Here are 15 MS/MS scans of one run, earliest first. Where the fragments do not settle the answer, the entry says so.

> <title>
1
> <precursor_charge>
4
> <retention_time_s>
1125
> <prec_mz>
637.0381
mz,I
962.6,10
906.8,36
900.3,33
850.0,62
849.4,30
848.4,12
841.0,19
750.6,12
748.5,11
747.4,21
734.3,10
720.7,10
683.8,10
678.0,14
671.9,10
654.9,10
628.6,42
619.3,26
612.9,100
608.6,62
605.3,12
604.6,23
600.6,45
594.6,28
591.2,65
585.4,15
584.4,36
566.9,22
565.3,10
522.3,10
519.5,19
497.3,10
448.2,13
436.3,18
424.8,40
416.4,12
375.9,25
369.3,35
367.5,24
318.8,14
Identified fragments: y3 = 369.3 | y4 = 497.3 | y5 = 584.4 | y6 = 747.4 | y13++ = 750.6 | y15++ = 849.4 | y15+++ = 566.9 | y16++ = 906.8 | b4 = 734.3 | b5 = 848.4 | b12+++ = 519.5 | b14++ = 900.3 | b14+++ = 600.6 | b15+++ = 654.9 | b16+++ = 683.8 | b2-H3PO4 = 436.3 | b4-H3PO4++ = 318.8 | b5-H3PO4++ = 375.9 | y11+++ or b10+++ = 448.2 | precursor-H3PO4++++ = 612.9 | y5 13C = 585.4 | y6 13C = 748.5
Putative IDs:
  (tmt)-S(ph)HAENPTASHVDNEYSQPPR, probability 0.95

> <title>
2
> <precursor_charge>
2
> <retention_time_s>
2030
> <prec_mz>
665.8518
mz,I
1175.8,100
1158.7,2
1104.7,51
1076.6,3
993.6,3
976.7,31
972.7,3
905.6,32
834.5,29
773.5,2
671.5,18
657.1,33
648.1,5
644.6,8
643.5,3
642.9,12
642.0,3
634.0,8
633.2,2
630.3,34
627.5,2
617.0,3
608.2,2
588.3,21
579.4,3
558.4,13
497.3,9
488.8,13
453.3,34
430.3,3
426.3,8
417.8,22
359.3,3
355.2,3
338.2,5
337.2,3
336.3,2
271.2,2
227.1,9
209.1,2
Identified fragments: y2 = 227.1 | y3 = 355.2 | y4 = 426.3 | y5 = 497.3 | y7 = 773.5 | y9 = 972.7 | b1 = 359.3 | b2 = 430.3 | b3 = 558.4 | b4 = 671.5 | b5 = 834.5 | b6 = 905.6 | b7 = 976.7 | b8 = 1104.7 | b9 = 1175.8 | y2-H2O = 209.1 | y3-H2O = 337.2 | y3-NH3 = 338.2 | b9-NH3 = 1158.7 | a4 = 643.5 | a8 = 1076.6 | precursor-H2O++ = 657.1
Putative IDs:
  (tmt)-EAQLYAAQAH, probability 0.99

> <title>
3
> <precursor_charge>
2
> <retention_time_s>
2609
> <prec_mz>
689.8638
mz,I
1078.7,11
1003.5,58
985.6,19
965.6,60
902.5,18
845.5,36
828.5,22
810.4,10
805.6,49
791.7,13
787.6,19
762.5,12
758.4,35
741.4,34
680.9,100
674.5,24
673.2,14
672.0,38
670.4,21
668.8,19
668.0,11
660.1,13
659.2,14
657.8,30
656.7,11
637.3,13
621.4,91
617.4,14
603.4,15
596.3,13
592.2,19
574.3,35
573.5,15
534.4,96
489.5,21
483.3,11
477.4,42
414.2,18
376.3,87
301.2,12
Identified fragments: y1 = 376.3 | y2 = 477.4 | y3 = 534.4 | y4 = 621.4 | y6 = 805.6 | y7 = 965.6 | y7++ = 483.3 | y8 = 1078.7 | b3 = 301.2 | b4 = 414.2 | b5 = 574.3 | b7 = 758.4 | b8 = 845.5 | b9 = 902.5 | b10 = 1003.5 | y4-H2O = 603.4 | y5-H2O = 674.5 | y6-H2O = 787.6 | b6-NH3 = 670.4 | b7-NH3 = 741.4 | b8-NH3 = 828.5 | b10-H2O = 985.6 | precursor-H2O++ = 680.9
Putative IDs:
  NADLC(cam)IASGTK(tmt), probability 0.99

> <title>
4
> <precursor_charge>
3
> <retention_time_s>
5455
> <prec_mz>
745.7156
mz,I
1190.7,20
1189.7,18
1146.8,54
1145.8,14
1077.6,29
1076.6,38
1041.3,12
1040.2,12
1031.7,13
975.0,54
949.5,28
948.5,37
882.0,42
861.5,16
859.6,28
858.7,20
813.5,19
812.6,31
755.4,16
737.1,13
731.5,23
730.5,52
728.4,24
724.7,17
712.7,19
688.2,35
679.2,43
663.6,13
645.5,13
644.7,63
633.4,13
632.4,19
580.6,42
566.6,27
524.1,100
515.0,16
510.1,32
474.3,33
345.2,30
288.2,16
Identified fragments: y2 = 288.2 | y6 = 730.5 | y7 = 861.5 | y8 = 948.5 | y9 = 1076.6 | y10 = 1189.7 | y12++ = 712.7 | b2 = 474.3 | b5 = 755.4 | b6 = 812.6 | b8++ = 524.1 | b9++ = 580.6 | b10++ = 644.7 | b11++ = 688.2 | y6 13C = 731.5 | b6 13C = 813.5 | y8 13C = 949.5 | y9 13C = 1077.6
Putative IDs:
  (tmt)-EDAPIGPHLQSMPSEQ(deam)IR, probability 0.95

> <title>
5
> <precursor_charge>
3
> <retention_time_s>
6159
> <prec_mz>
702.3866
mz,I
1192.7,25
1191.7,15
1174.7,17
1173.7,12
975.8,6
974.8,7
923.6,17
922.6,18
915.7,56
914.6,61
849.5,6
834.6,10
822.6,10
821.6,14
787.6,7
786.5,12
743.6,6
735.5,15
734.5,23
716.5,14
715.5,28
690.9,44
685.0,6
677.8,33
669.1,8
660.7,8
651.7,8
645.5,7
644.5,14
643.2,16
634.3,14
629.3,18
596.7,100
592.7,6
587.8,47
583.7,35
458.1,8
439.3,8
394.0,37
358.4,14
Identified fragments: y3 = 439.3 | y6 = 734.5 | y7 = 821.6 | y8 = 922.6 | y11 = 1191.7 | y11++ = 596.7 | y12++ = 660.7 | b4 = 644.5 | b5 = 715.5 | b5++ = 358.4 | b6 = 786.5 | b6++ = 394.0 | b7 = 914.6 | b10++ = 592.7 | b11++ = 643.2 | y11-H2O = 1173.7 | y11-NH3 = 1174.7 | b10-H2O++ = 583.7 | b4 13C = 645.5 | b6 13C = 787.6
Putative IDs:
  (tmt)-IDSVAAQPTATSPVVYTR, probability 0.99

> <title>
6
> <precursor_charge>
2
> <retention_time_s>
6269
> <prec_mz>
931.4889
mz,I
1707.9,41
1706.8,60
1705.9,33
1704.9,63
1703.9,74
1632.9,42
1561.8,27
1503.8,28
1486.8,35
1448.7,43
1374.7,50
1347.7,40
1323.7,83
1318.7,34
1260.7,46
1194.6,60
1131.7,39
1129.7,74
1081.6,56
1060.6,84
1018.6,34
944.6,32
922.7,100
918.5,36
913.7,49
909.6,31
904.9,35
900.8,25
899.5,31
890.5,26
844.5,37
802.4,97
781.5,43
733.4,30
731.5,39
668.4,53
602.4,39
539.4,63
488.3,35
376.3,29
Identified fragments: y7 = 802.4 | y9 = 1018.6 | y10 = 1131.7 | y11 = 1260.7 | y12 = 1347.7 | y13 = 1448.7 | y14 = 1561.8 | y14++ = 781.5 | b4 = 602.4 | b5 = 731.5 | b6 = 844.5 | b8 = 1060.6 | b10 = 1318.7 | precursor-H2O++ = 922.7
Putative IDs:
  (tmt)-ALTSQ(deam)LTDEELAQGR, probability 0.99

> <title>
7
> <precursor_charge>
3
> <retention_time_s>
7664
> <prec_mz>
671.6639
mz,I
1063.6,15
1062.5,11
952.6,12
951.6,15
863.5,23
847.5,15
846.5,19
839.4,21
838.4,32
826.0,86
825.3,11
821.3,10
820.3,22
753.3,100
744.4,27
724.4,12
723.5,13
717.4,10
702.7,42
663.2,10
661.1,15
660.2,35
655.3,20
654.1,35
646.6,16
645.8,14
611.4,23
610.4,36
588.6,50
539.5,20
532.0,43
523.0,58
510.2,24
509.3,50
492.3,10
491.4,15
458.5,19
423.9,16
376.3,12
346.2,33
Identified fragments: y3 = 346.2 | y4 = 509.3 | y5 = 610.4 | y6 = 723.5 | y7 = 838.4 | y8 = 951.6 | b2 = 491.4 | b4 = 717.4 | b5 = 846.5 | b5++ = 423.9 | b7 = 1062.5 | b7++ = 532.0 | b8++ = 588.6 | b9++ = 645.8 | b10++ = 702.7 | b11++ = 753.3 | y9-NH3 = 1063.6 | b7-H2O++ = 523.0 | y7 13C = 839.4
Putative IDs:
  (tmt)-FNPEESELDLTYGNR, probability 0.99

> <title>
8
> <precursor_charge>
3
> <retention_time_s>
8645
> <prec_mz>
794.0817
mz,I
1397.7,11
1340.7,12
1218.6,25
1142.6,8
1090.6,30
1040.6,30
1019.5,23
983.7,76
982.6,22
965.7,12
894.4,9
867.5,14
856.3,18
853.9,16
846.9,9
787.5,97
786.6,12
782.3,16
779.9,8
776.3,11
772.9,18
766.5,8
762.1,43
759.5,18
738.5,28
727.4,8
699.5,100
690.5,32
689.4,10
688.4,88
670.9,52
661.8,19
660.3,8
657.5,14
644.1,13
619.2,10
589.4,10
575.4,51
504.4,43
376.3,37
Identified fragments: y1 = 376.3 | y2 = 504.4 | y3 = 575.4 | y4 = 738.5 | y5 = 867.5 | y6 = 982.6 | y7 = 1142.6 | y9 = 1340.7 | y9++ = 670.9 | y10 = 1397.7 | y10++ = 699.5 | y13++ = 846.9 | b3 = 589.4 | b4 = 688.4 | b5 = 787.5 | b7 = 983.7 | b8 = 1040.6 | y9-H2O++ = 661.8 | b14-H2O++ = 894.4 | a4 = 660.3 | a5 = 759.5 | b7-H2O or y6-NH3 = 965.7 | b4 13C = 689.4
Putative IDs:
  (tmt)-Q(deam)VMVVPVGPTC(cam)DEYAQK(tmt), probability 0.98

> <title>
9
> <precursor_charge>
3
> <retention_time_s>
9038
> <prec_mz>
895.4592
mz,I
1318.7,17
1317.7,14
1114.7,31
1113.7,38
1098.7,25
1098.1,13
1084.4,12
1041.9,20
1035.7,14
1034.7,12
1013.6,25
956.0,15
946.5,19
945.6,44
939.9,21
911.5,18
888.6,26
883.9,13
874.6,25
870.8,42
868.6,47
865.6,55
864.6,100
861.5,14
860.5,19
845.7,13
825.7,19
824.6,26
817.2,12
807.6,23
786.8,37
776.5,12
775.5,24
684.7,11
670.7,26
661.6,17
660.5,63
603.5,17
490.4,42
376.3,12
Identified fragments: y1 = 376.3 | y2 = 490.4 | y3 = 603.5 | y4 = 660.5 | y5 = 807.6 | y6 = 864.6 | y8 = 1034.7 | y13++ = 786.8 | y15++ = 870.8 | b6 = 775.5 | b7 = 888.6 | b8 = 945.6 | b10 = 1113.7 | b18++ = 939.9 | b20++ = 1041.9 | b21++ = 1098.1 | b15-H2O++ = 817.2 | b16-H2O++ = 845.7 | a7 = 860.5 | y4 13C = 661.6 | b6 13C = 776.5 | y6 13C = 865.6 | b8 13C = 946.5
Putative IDs:
  (tmt)-GIGM(ox)GNIGPAGM(diox)GMEGIGFGINK(tmt), probability 0.50
  (tmt)-GIGM(ox)GNIGPAGMGM(diox)EGIGFGINK(tmt), probability 0.35
  anything else, probability 0.15

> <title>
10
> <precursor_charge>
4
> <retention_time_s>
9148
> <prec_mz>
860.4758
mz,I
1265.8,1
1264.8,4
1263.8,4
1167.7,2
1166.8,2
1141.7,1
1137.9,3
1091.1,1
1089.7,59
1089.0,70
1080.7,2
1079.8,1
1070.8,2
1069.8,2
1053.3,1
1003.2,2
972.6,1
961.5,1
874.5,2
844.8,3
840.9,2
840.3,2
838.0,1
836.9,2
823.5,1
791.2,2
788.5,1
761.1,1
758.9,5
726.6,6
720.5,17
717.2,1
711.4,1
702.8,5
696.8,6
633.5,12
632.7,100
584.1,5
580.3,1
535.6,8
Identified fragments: y8++ = 535.6 | y9 = 1166.8 | y9++ = 584.1 | y10 = 1263.8 | y10++ = 632.7 | b18++ = 1089.0 | b18-H2O+++ or b18-NH3+++ = 720.5 | y10 13C = 1264.8
Putative IDs:
  (tmt)-TTIPHALLTWRPNSGETAPPPPSPVSEK(tmt), probability 0.90

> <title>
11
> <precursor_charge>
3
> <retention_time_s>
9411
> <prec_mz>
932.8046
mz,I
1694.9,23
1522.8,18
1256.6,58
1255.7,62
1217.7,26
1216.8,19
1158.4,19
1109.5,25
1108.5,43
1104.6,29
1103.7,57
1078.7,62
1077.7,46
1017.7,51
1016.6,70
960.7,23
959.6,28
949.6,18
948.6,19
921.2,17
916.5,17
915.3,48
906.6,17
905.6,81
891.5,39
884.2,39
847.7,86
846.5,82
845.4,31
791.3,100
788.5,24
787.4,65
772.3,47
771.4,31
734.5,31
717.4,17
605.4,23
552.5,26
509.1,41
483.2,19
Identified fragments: y3 = 605.4 | y4 = 734.5 | y6 = 959.6 | y7 = 1016.6 | y7++ = 509.1 | y8 = 1103.7 | y8++ = 552.5 | y9 = 1216.8 | y12++ = 771.4 | y13++ = 845.4 | b7 = 948.6 | b8 = 1108.5 | b9 = 1255.7 | b12++ = 791.3 | b13++ = 847.7 | y4-NH3 = 717.4 | y7 13C = 1017.7 | y8 13C = 1104.6 | b8 13C = 1109.5 | b9 13C = 1256.6
Putative IDs:
  (tmt)-MTSQEAAC(cam)FPDIISGPQQ(deam)TQK(tmt), probability 0.70
  (tmt)-MTSQEAAC(cam)FPDIISGPQ(deam)QTQK(tmt), probability 0.15
  (tmt)-MTSQEAAC(cam)FPDIISGPQQTQ(deam)K(tmt), probability 0.15

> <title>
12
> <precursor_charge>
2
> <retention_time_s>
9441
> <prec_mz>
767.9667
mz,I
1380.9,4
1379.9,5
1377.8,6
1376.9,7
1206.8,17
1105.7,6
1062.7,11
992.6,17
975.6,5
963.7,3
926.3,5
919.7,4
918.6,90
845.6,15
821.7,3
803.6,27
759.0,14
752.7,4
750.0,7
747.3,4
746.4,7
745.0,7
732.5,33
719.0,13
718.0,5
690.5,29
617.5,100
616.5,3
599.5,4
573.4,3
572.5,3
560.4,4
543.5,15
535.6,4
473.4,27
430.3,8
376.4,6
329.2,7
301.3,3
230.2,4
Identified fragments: y1 = 376.4 | y2 = 473.4 | y3 = 560.4 | y4 = 617.5 | y5 = 732.5 | y6 = 845.6 | y7 = 992.6 | y8 = 1105.7 | y9 = 1206.8 | b1 = 329.2 | b2 = 430.3 | b3 = 543.5 | b4 = 690.5 | b5 = 803.6 | b6 = 918.6 | b8 = 1062.7 | y4-H2O = 599.5 | a1 = 301.3 | precursor-H2O++ = 759.0 | b6 13C = 919.7
Putative IDs:
  (tmt)-VTLFLN(deam)GSPK(tmt), probability 0.99

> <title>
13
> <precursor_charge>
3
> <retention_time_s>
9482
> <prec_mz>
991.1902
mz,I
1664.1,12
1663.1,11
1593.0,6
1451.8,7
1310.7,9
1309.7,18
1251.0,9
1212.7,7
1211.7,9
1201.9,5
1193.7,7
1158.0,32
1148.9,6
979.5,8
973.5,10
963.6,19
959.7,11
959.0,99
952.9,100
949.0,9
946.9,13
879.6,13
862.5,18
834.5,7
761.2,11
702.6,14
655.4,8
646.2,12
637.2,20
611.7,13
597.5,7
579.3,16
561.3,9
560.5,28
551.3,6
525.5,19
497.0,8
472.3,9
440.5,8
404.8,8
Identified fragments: y3 = 560.5 | y9 = 1212.7 | y10 = 1309.7 | y12 = 1451.8 | y14 = 1664.1 | y24++ = 1251.0 | y24+++ = 834.5 | b2 = 472.3 | b6++ = 404.8 | b7 = 879.6 | b7++ = 440.5 | b8++ = 497.0 | b9++ = 525.5 | b11++ = 611.7 | b14++ = 761.2 | b16 = 1663.1 | b18++ = 949.0 | y10-H3PO4 = 1211.7 | y24-H3PO4++ = 1201.9 | b3-H2O = 551.3 | b13-H2O++ = 702.6 | b23-H3PO4++ = 1158.0 | precursor-H3PO4+++ = 959.0 | y3 13C = 561.3 | y10 13C = 1310.7
Putative IDs:
  (tmt)-ELPPAAAIGATSLVAAPHSSSSS(ph)PSK(tmt), probability 0.55
  (tmt)-ELPPAAAIGATSLVAAPHSSS(ph)SSPSK(tmt), probability 0.10
  (tmt)-ELPPAAAIGATSLVAAPHSS(ph)SSSPSK(tmt), probability 0.10
  (tmt)-ELPPAAAIGATSLVAAPHSSSS(ph)SPSK(tmt), probability 0.10
  anything else, probability 0.15

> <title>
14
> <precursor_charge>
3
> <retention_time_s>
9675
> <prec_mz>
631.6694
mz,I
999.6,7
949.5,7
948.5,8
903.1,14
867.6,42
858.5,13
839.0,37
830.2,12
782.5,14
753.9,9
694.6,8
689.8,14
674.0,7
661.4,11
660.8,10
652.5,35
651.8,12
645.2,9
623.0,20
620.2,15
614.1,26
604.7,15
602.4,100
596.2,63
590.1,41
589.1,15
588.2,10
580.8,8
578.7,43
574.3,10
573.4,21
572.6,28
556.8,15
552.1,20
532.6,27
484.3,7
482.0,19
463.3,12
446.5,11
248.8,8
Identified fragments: b10++ = 604.7 | b11++ = 660.8 | b12++ = 689.8 | b13++ = 753.9 | b11-H2O++ = 651.8
Putative IDs:
  (tmt)-QAFTDVATGSLGQGLGAA, probability 0.60
  anything else, probability 0.40

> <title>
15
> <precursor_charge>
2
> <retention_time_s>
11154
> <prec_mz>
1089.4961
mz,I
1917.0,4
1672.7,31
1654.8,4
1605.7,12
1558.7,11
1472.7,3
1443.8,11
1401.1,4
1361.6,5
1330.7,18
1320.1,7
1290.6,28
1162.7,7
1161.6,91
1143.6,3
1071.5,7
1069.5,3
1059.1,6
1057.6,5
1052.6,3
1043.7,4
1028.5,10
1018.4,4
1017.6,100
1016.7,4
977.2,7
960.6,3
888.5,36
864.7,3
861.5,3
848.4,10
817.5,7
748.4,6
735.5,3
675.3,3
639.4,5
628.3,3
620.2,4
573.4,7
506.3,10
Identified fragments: y4 = 506.3 | y5 = 620.2 | y6 = 735.5 | y7 = 848.4 | y10 = 1161.6 | y11 = 1290.6 | y12 = 1361.6 | y14 = 1605.7 | b4 = 573.4 | b6 = 817.5 | b7 = 888.5 | b8 = 1017.6 | b11 = 1330.7 | b12 = 1443.8 | b13 = 1558.7 | b14 = 1672.7 | b16 = 1917.0 | y8-NH3 = 960.6 | y10-H2O = 1143.6 | b14-H2O = 1654.8 | b8 13C = 1018.4 | y10 13C = 1162.7
Putative IDs:
  (tmt)-DGGNPFAEPSELDNPFQD, probability 0.99

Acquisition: The sample material stems from Homo sapiens. The sample: run type: fraction series; strain: Jurkat; material: cells; health: T-cell acute lymphoblastic leukemia cell line; time: 4 hours; tmt channels: vehicle (DMSO) x3, ALV1 1 µM, ALV2 1 µM; fraction: 13. Digestion: trypsin. Spectra were recorded on Orbitrap Fusion Lumos using CID fragmentation. Fragment masses are of low resolution, good to about 0.5 m/z.